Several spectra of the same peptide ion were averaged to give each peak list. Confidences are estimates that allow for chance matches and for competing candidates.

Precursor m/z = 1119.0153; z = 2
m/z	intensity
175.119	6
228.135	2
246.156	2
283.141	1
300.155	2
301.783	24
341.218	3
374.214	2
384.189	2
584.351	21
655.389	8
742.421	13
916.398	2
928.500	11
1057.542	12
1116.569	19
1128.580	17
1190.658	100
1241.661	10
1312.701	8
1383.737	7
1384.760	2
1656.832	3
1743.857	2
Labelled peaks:
175.119 → y1 +R
246.156 → y2 +A
374.214 → y3 +Q
584.351 → y5 +PI
655.389 → y6 +A
742.421 → y7 +S
928.500 → y8 +W
1057.542 → y9 +E
1128.580 → y10 +A
1241.661 → y11 +L
1312.701 → y12 +A
1383.737 → y13 +A
1656.832 → y16 +GDT
300.155 → b3 +DAL
228.135 → internal LN
1384.760 → y13+i
Top hit: DALNS[+79.9663]GDTAALAEWSAPIQAR (prob. 90%); alternatively DALNSGDT[+79.9663]AALAEWSAPIQAR (prob. 10%)
PTMs: phosphorylation on S5
Elemental formula: C92H146N27O36P
Calculated monoisotopic mass: 2236.0161 Da
Matched intensity: 45%
From protein: 5-methyltetrahydropteroyltriglutamate--homocysteine methyltransferase (metE, P25665)
Protein positions: 361-381
Organism: Escherichia coli

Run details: The sample was taken from Escherichia coli. Fragmentation was carried out by HCD.